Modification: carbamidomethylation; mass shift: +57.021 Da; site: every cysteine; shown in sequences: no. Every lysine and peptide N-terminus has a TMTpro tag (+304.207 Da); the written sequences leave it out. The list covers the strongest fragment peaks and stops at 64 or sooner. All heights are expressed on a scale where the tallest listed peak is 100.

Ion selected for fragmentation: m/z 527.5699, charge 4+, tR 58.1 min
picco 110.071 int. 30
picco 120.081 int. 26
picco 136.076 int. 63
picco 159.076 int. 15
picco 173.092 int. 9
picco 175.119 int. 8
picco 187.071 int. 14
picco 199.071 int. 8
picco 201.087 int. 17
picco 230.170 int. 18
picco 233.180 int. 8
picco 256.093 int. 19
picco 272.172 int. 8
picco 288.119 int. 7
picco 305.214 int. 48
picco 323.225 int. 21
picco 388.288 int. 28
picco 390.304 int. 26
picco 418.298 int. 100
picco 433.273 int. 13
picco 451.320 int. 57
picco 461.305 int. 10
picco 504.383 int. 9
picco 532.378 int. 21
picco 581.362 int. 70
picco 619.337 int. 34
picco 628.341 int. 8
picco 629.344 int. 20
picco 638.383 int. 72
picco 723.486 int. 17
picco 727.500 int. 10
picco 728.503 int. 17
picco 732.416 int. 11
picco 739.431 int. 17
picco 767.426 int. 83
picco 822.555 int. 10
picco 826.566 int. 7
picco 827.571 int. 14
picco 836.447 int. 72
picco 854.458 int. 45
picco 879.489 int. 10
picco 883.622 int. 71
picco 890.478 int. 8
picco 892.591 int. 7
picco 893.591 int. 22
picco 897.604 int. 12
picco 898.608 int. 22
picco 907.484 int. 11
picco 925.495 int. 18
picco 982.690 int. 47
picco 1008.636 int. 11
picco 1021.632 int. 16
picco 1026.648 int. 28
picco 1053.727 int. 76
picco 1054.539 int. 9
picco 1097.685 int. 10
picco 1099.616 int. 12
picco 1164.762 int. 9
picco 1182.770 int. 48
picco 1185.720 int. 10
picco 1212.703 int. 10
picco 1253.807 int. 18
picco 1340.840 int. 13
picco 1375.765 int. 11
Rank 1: IYGESAEAVKK
Reliability: firm, 99%
Theoretical neutral mass: 2106.2506 Da
Precursor mass error: -0.1 ppm
Matched intensity: 67%
Cleavages seen: 10 of 10
Residues the ladder does not order: none
Fragment assignments: {"immonium Y": 136.076, "SA internal": 159.076, "AE-CO internal": 173.092, "GE internal": 187.071, "AE internal": 201.087, "ESA internal": 288.119, "cleaved tag": 305.214, "a1": 390.304, "b1": 418.298, "y1": 451.320, "VK-CO internal": 504.383, "VK internal": 532.378, "b2": 581.362, "b3": 638.383, "a4": 739.431, "b4": 767.426, "b5-H2O": 836.447, "b5": 854.458, "y2": 883.622, "b6-H2O": 907.484, "b6": 925.495, "y3": 982.690, "y4": 1053.727, "b7": 1054.539, "y5-H2O": 1164.762, "y5": 1182.770, "y6": 1253.807, "y7": 1340.840}

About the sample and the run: The sample was taken from Rattus norvegicus. Sample details: material: hippocampus; time: young adult (8 weeks old at start); tmt mix: ethanol gavage and water gavage rats; fraction: 7. Protease used: trypsin. The mass spectrometer used for acquisition was Q Exactive HF.